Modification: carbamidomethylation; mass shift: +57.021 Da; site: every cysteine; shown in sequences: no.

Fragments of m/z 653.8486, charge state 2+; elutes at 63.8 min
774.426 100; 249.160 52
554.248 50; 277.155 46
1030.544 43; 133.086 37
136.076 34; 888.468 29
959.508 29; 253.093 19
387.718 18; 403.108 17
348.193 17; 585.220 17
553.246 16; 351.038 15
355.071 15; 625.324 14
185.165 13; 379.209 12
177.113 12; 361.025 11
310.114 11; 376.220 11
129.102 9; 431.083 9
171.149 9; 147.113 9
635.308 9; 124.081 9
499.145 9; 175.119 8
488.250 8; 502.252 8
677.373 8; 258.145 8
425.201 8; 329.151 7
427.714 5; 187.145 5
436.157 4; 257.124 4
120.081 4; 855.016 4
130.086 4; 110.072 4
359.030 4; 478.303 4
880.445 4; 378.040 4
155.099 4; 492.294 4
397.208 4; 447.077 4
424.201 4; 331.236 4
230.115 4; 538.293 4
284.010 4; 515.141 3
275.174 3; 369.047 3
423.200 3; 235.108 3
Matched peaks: 175.119 = y1 +R; 379.209 = y3 +FG; 492.294 = y4 +L; 677.373 = y6 +GQ; 774.426 = y7 +P; 387.718 = y7^2+; 888.468 = y8 +N; 959.508 = y9 +A; 1030.544 = y10 +A; 277.155 = b2 +LY; 348.193 = b3 +A; 249.160 = a2; 235.108 = internal YA; 257.124 = internal AAN; 120.081 = F immonium; 136.076 = Y immonium
Rank 1: LYAANPGQLFGR (prob. 99%)
Explained intensity: 48%
Backbone bonds with an ion: 8 of 11
From protein: Tudor-interacting repair regulator protein (NUDT16L1, Q9BRJ7)
Position in protein: 32-43
Protein's organism: Homo sapiens
Stretches of unproven order: L1-Y2, G7-Q8, F10-G11

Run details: Organism(s): Homo sapiens. Fragmentation by HCD.